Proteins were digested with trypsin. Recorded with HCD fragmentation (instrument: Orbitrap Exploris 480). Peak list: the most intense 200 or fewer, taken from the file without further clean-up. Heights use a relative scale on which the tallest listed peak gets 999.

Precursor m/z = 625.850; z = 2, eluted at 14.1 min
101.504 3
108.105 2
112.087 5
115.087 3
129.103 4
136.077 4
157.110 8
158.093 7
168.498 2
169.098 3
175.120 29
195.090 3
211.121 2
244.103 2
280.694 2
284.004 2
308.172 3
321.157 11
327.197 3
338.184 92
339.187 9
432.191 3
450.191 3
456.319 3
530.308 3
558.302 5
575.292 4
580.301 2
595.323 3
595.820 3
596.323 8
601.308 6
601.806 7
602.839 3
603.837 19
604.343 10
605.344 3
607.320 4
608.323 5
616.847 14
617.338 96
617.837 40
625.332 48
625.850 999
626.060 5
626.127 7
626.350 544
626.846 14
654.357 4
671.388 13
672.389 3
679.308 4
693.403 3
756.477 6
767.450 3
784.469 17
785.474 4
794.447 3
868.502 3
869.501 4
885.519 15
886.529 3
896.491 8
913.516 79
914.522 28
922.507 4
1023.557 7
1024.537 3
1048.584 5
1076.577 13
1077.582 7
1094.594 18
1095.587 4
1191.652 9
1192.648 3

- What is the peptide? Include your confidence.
  RATQTIIEYR
ID confidence: very strong

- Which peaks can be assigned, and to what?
  imm. R-NH3 at 112.087; imm. Y at 136.077; y1-H2O at 157.110; y1-NH3 at 158.093; y1 at 175.120; b2-NH3 at 211.121; y2-NH3 at 321.157; b6-H2O^2+ at 327.197; y2 at 338.184; y2 M+1 at 339.187; a5 at 530.308; b5 at 558.302; prec-H2O^2+ at 616.847; prec-NH3^2+ at 617.338; prec-NH3^2+ M+1 at 617.837; prec^2+ at 625.850; prec^2+ M+1 at 626.350; prec^2+ M+2 at 626.846; b6-NH3 at 654.357; b6 at 671.388; b6 M+1 at 672.389; y5 at 693.403; a7 at 756.477; b7-NH3 at 767.450; b7 at 784.469; b7 M+1 at 785.474; y6 at 794.447; a8 at 885.519; a8 M+1 at 886.529; b8-NH3 at 896.491; b8 at 913.516; b8 M+1 at 914.522; y7 at 922.507; y8 at 1023.557; a9 at 1048.584; b9 at 1076.577; b9 M+1 at 1077.582; y9 at 1094.594

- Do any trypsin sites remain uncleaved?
  Cleavage did not occur after R1; the total is 1.

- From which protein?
  DNA-directed RNA polymerase subunit beta' (rpoC, A0A4P6HIE3, Solidesulfovibrio carbinolicus), residues 1051 to 1060.

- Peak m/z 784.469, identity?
  mz=784.469; ion=b7; description=the first 7 residues (RATQTII), charge 1+

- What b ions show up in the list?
  b5, b6, b7, b8 and b9.